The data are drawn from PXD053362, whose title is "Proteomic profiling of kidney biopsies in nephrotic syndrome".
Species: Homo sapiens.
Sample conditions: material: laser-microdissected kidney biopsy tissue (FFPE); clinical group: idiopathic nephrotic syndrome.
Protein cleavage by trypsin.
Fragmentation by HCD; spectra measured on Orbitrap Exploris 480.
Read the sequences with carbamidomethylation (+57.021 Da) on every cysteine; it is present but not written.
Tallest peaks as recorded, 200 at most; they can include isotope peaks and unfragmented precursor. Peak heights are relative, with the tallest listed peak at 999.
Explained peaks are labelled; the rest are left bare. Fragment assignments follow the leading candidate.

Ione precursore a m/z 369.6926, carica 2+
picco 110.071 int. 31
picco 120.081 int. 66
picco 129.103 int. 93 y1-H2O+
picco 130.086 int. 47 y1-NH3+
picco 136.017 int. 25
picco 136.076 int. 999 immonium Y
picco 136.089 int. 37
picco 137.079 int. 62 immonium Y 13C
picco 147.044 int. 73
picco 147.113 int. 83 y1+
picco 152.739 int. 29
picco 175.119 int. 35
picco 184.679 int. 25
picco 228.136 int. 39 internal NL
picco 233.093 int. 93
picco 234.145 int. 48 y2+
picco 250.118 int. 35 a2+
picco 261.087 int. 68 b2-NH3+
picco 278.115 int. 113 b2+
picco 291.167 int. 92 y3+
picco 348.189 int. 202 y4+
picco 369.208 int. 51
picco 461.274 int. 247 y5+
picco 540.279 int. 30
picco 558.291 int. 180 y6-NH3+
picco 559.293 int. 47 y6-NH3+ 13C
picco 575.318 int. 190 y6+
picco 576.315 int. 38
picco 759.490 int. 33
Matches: {"YNLGGSK": "confident"}
Calculated monoisotopic mass: 737.3708 Da
Error: -0.2 ppm
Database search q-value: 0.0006
From protein: Keratin, type II cytoskeletal 5 (KRT5, P13647)
Protein positions: 66-72
Observed mass: 737.371 Da
Specificity: one end was not made by the enzyme
Order not fixed by the main ion series: none